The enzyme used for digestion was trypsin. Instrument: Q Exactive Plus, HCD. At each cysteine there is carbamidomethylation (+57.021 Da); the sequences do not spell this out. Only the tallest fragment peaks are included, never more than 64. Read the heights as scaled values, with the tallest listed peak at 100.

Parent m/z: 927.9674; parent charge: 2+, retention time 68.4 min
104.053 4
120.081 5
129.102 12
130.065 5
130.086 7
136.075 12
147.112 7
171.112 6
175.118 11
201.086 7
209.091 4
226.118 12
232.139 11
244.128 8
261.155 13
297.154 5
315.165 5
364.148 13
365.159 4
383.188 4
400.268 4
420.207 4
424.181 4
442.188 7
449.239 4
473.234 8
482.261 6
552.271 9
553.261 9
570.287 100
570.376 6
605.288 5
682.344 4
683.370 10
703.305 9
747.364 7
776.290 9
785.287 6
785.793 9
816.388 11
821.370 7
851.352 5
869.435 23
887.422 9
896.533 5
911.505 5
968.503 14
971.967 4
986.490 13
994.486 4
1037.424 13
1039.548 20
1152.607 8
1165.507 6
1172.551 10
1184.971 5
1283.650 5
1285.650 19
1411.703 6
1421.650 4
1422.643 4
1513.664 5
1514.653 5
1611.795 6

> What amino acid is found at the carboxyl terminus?
Lysine, symbol K.

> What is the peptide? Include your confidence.
1. DKAEQMIAVGELPPDNK [confident]

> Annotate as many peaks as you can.
m/z 147.112: y_1
m/z 261.155: y_2
m/z 473.234: y_4
m/z 570.287: y_5
m/z 683.370: y_6
m/z 869.435: y_8
m/z 968.503: y_9
m/z 1039.548: y_10
m/z 1152.607: y_11
m/z 1283.650: y_12
m/z 1411.703: y_13
m/z 1611.795: y_15
m/z 244.128: b_2
m/z 315.165: b_3
m/z 703.305: b_6
m/z 816.388: b_7
m/z 887.422: b_8
m/z 986.490: b_9
m/z 1172.551: b_11
m/z 1285.650: b_12
m/z 129.102: y_1-H2O
m/z 130.086: y_1-NH3
m/z 552.271: y_5-H2O
m/z 553.261: y_5-NH3
m/z 226.118: b_2-H2O
m/z 297.154: b_3-H2O
m/z 171.112: AV internal
m/z 201.086: AE internal
m/z 424.181: PPDN internal
m/z 104.053: immonium M

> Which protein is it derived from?
Uncharacterized protein (AXG93_531s1140, A0A176VQR3), residues 223 to 239.

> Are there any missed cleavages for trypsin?
Yes: after K2 (1 in all).